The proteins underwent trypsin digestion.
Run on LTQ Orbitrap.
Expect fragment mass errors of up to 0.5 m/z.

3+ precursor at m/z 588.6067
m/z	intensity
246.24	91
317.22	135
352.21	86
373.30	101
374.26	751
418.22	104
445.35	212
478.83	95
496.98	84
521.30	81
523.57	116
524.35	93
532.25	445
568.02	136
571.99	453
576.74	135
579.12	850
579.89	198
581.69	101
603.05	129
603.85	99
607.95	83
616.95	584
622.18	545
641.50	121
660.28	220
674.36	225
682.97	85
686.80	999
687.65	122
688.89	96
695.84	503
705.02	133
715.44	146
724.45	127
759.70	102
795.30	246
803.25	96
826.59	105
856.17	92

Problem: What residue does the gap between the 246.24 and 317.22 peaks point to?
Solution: The difference is 70.98, which corresponds to alanine (A), residue mass 71.04.

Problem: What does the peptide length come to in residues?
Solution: Its length is 20 residues.

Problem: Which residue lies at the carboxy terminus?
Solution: Arginine, R.

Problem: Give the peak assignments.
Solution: y2 = 246.24, y3 = 317.22, y4 = 374.26, y5 = 445.35, y6 = 532.25, y8 = 674.36, y13(2+) = 523.57, y14(2+) = 571.99, y18(2+) = 803.25, b6 = 622.18, b14(2+) = 616.95, b15(2+) = 660.28, b16(2+) = 695.84, b17(2+) = 724.45, b19(2+) = 795.30, b12-H3PO4(2+) = 496.98, b14-H3PO4(2+) = 568.02, b14-H2O(2+) = 607.95, b16-H2O(2+) = 686.80, b17-H2O(2+) = 715.44

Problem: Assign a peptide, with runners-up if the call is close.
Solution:
1) TGS[Phospho]PAQPAGGSVAASAGAAR 90%
2) T[Phospho]GSPAQPAGGSVAASAGAAR 5%
The fragments leave the site open.

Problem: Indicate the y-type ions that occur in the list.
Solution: y2, y3, y4, y5, y6, y8, y13, y14 and y18.